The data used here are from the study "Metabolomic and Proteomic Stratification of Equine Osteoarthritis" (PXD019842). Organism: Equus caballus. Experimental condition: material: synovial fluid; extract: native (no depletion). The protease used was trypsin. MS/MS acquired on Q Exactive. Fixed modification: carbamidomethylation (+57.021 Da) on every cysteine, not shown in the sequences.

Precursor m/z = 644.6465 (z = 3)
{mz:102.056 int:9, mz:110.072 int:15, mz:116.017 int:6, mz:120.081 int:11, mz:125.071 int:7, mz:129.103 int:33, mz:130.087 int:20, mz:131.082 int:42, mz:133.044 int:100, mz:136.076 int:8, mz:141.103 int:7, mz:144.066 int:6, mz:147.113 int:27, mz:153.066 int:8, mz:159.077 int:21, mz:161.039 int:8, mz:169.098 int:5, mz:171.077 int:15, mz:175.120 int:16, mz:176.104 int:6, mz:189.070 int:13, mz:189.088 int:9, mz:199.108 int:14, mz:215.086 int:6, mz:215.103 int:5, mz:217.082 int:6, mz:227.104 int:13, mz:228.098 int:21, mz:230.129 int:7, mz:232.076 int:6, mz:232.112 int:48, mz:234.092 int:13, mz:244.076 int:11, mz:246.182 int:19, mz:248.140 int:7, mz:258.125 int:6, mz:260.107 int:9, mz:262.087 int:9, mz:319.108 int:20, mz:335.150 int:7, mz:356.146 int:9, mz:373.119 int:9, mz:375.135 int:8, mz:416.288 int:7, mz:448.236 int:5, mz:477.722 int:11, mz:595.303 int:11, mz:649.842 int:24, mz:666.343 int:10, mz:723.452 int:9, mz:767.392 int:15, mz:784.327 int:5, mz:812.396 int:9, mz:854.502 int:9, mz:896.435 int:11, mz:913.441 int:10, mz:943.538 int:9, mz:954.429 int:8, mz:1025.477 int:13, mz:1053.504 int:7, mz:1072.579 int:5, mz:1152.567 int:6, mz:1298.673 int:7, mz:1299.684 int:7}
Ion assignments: immonium E (102.06), immonium H (110.07), y1-18 (129.10), y1-17 (130.09), a2 (131.08), immonium C(cam) (133.04), immonium Y (136.08), y1 (147.11), b2 (159.08), y2 (246.18), b3 (319.11), internal PEE (356.15), internal CVD (375.14), y4 (416.29), y12^2 (649.84), y7 (723.45), y9 (943.54), y10 (1072.58), y12 (1298.67), y12 13C (1299.68)
Peptide call: SACVDTPEEGYHAVAVVK
Confidence in the match: 99%
Calculated mass: 1930.9095 Da; Explained intensity: 47%; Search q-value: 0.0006; Cleavage: one end was not made by the enzyme